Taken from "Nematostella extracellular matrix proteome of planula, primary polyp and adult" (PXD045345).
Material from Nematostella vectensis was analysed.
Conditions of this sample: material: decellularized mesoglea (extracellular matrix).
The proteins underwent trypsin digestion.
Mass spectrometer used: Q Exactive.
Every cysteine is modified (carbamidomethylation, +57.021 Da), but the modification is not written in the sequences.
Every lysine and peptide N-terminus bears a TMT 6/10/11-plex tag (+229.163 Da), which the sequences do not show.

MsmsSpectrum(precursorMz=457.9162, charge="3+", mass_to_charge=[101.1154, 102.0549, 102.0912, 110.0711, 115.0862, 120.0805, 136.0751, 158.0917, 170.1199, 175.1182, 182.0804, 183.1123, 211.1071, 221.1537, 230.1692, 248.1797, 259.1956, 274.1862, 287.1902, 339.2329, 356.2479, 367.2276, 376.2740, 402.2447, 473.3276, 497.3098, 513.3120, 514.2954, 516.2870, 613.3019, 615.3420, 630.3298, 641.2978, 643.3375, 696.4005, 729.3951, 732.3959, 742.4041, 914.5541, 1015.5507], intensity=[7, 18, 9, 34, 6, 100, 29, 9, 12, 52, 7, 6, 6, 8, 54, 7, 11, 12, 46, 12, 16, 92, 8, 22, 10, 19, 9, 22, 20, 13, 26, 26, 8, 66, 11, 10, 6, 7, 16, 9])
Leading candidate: HFEVNNGAVR, high
Mods: only the fixed ones | Monoisotopic mass: 1370.7258 Da | Precursor mass error: +0.7 ppm | Intensity explained: 69% | Bond coverage: 8 of 9 | Observed mass: 1370.727 Da
Identified fragments:
120.0805	imm(F)
367.2276	b1
643.3375	b3
230.1692	tag ion
175.1182	y1
110.0711	imm(H)
630.3298	y6
615.3420	a3
514.2954	b2
402.2447	y4
516.2870	y5
102.0549	imm(E)
613.3019	y6-NH3
339.2329	a1
274.1862	y2
729.3951	y7
158.0917	y1-NH3
742.4041	b4